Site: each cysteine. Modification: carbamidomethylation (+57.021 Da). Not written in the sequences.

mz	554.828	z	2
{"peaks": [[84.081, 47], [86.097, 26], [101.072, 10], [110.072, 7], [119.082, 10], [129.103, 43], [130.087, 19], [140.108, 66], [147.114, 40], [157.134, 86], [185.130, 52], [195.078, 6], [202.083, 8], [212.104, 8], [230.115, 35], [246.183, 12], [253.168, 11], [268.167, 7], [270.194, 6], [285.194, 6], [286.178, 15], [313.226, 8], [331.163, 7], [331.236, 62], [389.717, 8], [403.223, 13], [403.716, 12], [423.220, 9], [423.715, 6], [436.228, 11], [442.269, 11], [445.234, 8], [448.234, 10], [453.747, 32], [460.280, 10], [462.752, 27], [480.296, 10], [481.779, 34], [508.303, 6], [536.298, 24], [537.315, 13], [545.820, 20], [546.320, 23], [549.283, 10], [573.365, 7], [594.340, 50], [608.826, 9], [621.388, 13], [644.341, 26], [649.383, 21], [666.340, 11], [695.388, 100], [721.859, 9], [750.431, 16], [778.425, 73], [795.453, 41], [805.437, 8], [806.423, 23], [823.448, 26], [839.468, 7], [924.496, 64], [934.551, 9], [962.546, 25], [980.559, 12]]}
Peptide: IREHLEK(prop)K
Confidence: 90%
Molecular formula: C49H85N15O14
Species: Homo sapiens
Peaks accounted for:
84.081	imm(K-NH3)
86.097	imm(L/I)
110.072	imm(H)
129.103	y1-H2O
130.087	y1-NH3
147.114	y1
253.168	b2-NH3
270.194	b2
313.226	y2-H2O
331.236	y2
389.717	b6²⁺
442.269	y3-H2O
460.280	y3
481.779	b7²⁺
508.303	a4
536.298	b4
546.320	p-NH3²⁺
573.365	y4
621.388	a5
649.383	b5
750.431	a6
778.425	b6
839.468	y6
934.551	a7
962.546	b7

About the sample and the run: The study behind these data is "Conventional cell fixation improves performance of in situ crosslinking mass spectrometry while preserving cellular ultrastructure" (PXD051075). The study covers Escherichia coli and Homo sapiens. Sample conditions: strain: A549; material: cells; treatment: no fixation; dose: 1 mM labeling reagent; time: 30 min labeling; medium: Ham's F-12K with 10% FBS. Digest: trypsin. Instrument: Orbitrap Eclipse, HCD.